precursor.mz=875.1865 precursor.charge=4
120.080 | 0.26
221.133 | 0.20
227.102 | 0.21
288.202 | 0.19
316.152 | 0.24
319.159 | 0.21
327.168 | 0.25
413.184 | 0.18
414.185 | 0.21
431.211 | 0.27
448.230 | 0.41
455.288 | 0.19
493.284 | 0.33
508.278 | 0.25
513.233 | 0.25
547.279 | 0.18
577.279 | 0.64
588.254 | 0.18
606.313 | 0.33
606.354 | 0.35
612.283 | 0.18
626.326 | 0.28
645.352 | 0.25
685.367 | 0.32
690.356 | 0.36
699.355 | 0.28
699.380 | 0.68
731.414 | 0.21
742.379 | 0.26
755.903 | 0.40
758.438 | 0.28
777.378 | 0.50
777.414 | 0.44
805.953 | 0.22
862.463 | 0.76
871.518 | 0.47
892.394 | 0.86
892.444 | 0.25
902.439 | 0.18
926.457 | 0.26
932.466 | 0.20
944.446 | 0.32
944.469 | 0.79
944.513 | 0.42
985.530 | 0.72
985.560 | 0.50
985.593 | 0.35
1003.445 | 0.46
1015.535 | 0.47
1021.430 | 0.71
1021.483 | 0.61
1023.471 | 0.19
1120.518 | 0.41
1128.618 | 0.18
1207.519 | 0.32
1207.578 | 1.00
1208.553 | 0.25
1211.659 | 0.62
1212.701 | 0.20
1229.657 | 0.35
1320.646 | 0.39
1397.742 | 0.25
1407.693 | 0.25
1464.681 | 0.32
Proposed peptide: AVVHTHLLNPEWLVNYFGSLSVEDSLEC[Carbamidomethyl]LR [0.99]
Mods: carbamidomethylation on C28
Monoisotopic mass: 3496.7449 Da
Matched intensity: 47%
Backbone bonds with an ion: 19 of 29
Protein: Clathrin heavy chain 1 (CLTC, Q00610)
Position in protein: 639-668
Precursor neutral mass: 3496.717 Da
Labelled peaks:
ion	m/z
y10	1207.578
b15^2	862.463
b12^2	699.380
y4	577.279
b11	1211.659
b9	985.560
y6	777.378
b8	871.518
y8-18	1003.445
y3	448.230
y9	1120.518
b13^2	755.903
y11	1320.646
y5	690.356
b9^2	493.284
y13	1464.681
b7	758.438
y3-17	431.211
F immonium	120.080
b6	645.352
b5	508.278
b12	1397.742
y12	1407.693
int(SVE)	316.152
int(PE)	227.102
y2	288.202
int(PEW)	413.184

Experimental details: The biological source of the sample is Homo sapiens. Conditions of this sample: material: induced pluripotent stem cells; strain: 32R1-P32. Digestion was done with trypsin. Instrument | TripleTOF 5600.